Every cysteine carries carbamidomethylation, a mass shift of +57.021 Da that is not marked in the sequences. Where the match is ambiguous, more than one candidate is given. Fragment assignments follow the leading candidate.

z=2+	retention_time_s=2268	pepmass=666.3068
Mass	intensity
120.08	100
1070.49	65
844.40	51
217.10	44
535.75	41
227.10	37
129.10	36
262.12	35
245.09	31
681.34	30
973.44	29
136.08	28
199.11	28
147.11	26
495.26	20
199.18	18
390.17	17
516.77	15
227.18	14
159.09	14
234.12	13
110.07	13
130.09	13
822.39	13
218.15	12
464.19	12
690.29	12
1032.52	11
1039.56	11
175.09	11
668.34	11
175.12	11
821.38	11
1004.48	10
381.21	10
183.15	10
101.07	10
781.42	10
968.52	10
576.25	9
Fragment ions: 147.11 y1, 218.15 y2, 381.21 y3, 495.26 y4, 681.34 y5, 844.40 y6, 973.44 y7, 1070.49 y8, 535.75 y8 2+, 262.12 b2, 129.10 y1-H2O, 130.09 y1-NH3, 245.09 b2-NH3, 234.12 a2, 199.11 internal PE-CO, 227.10 internal PE, 390.17 internal PEY, 464.19 internal YWN, 576.25 internal PEYW, 690.29 internal PEYWN, 120.08 imm(F), 136.08 imm(Y), 159.09 imm(W)
Hits:
1. FNPEYWNYAK, 0.99
Molecular formula: C65H82N14O17; Mass error: +0.6 ppm; Intensity explained: 74%; Cleavages seen: 8 of 9; Precursor neutral mass: 1330.599 Da; Residues whose order the peaks leave open: F1-N2

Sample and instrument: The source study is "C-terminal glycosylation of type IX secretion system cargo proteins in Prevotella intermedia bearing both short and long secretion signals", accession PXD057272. Origin (species): Prevotella intermedia ATCC 25611 = DSM 20706. The sample: strain: ATCC 25611; medium: brain-heart infusion and tryptic soy broth with hemin, vitamin K and cysteine; time: 24 h growth. The proteins underwent trypsin digestion. The peptides were measured on Orbitrap Fusion Lumos.